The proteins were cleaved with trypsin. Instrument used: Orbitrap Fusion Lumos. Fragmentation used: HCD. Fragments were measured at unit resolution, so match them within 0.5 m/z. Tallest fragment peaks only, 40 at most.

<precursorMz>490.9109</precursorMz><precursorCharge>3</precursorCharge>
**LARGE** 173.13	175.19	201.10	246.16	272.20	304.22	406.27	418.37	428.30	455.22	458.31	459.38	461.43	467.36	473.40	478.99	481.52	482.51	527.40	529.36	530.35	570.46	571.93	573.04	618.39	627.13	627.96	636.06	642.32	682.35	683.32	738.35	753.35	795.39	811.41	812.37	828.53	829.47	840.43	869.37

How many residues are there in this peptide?
Peptide length = 14 residues.

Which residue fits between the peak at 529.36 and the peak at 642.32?
The match is leucine or isoleucine (L/I): gap 112.96, residue mass 113.08.

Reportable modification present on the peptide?
No, there is none to report.

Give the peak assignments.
{"175.19": "y1", "272.20": "y2", "458.31": "y4", "529.36": "y5", "642.32": "y6", "828.53": "y8", "478.99": "y9++", "571.93": "y11++", "636.06": "y12++", "467.36": "y13+++", "829.47": "b8", "173.13": "a2", "530.35": "y5 M+1"}

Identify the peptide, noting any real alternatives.
1. AEQADKGEIAGEPR | firm

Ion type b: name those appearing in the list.
b8.

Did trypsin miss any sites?
1 altogether: after K6.